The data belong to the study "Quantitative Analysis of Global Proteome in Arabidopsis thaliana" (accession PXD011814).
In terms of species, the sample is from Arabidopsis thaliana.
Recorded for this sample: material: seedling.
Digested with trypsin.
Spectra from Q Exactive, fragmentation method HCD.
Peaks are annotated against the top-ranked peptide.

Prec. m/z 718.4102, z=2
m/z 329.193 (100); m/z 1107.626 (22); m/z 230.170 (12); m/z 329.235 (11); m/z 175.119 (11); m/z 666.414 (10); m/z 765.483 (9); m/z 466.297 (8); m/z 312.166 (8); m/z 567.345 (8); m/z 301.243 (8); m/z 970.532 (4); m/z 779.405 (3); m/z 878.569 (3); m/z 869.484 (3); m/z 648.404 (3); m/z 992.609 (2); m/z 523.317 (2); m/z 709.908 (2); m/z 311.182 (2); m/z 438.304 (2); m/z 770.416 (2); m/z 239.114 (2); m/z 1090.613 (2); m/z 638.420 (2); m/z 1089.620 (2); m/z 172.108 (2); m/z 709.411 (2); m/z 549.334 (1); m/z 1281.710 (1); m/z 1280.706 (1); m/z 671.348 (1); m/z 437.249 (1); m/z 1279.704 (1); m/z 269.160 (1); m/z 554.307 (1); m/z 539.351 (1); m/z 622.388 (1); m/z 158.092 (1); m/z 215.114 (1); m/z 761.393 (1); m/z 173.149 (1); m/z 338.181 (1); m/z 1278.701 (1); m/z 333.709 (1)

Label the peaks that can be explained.
| m/z | ion |
|---|---|
| 158.092 | y1-NH3 |
| 175.119 | y1 |
| 215.114 | y2-NH3 |
| 230.170 | whole tag |
| 239.114 | internal-HT |
| 301.243 | a1 |
| 311.182 | y3-H2O |
| 312.166 | y3-NH3 |
| 329.193 | y3 |
| 329.235 | b1 |
| 338.181 | internal-HTV |
| 437.249 | internal-HTVV |
| 438.304 | a2 |
| 466.297 | b2 |
| 539.351 | a3 |
| 549.334 | b3-H2O |
| 567.345 | b3 |
| 638.420 | a4 |
| 648.404 | b4-H2O |
| 666.414 | b4 |
| 671.348 | y6 |
| 709.411 | precursor-H2O²⁺ |
| 709.908 | precursor-NH3²⁺ |
| 765.483 | b5 |
| 770.416 | y7 |
| 869.484 | y8 |
| 878.569 | b6 |
| 970.532 | y9 |
| 992.609 | b7 |
| 1089.620 | b8-H2O |
| 1090.613 | b8-NH3 |
| 1107.626 | b8 |

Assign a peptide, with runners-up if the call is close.
[TMT6plex]-VHTVVLNDPGR
Match probability: 0.90

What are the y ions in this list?
y1, y3, y6, y7, y8 and y9.

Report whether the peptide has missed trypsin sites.
There are none.